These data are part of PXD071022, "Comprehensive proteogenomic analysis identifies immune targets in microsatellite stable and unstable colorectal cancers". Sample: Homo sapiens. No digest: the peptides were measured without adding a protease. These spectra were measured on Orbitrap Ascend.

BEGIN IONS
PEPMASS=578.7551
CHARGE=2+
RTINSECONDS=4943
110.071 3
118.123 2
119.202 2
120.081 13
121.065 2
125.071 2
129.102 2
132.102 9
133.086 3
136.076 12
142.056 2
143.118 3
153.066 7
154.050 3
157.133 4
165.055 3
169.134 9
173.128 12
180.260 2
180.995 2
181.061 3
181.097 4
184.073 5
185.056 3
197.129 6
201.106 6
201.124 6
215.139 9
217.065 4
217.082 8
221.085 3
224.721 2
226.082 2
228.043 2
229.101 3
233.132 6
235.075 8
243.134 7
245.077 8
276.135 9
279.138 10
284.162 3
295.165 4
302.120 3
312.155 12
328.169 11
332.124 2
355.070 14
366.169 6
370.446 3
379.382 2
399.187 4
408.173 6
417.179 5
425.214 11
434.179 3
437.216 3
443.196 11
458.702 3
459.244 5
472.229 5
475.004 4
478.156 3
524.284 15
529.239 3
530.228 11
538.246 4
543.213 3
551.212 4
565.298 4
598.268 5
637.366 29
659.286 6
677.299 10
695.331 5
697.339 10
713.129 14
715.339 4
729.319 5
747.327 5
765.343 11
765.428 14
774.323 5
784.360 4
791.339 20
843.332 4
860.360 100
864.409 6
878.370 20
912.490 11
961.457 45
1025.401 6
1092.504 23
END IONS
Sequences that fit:
#1 MPVDSFNSM(ox)L	almost certain
Theoretical neutral mass: 1155.4940 Da; Cleavages seen: 8 of 9; From protein: Nuclear factor erythroid 2-related factor 3 (NFE2L3, Q9Y4A8); Species: Homo sapiens
Fragment assignments: 120.081 (imm. F); 132.102 (y1); 201.106 (a2); 215.139 (y2-64); 229.101 (b2); 279.138 (y2); 312.155 (int(PVD)); 328.169 (b3); 366.169 (y3); 399.187 (int(PVDS)); 443.196 (b4); 530.228 (b5); 659.286 (b6-18); 677.299 (b6); 765.343 (y7-64); 791.339 (b7); 860.360 (b8-18); 864.409 (y8-64); 878.370 (b8); 961.457 (y9-64); 1025.401 (b9)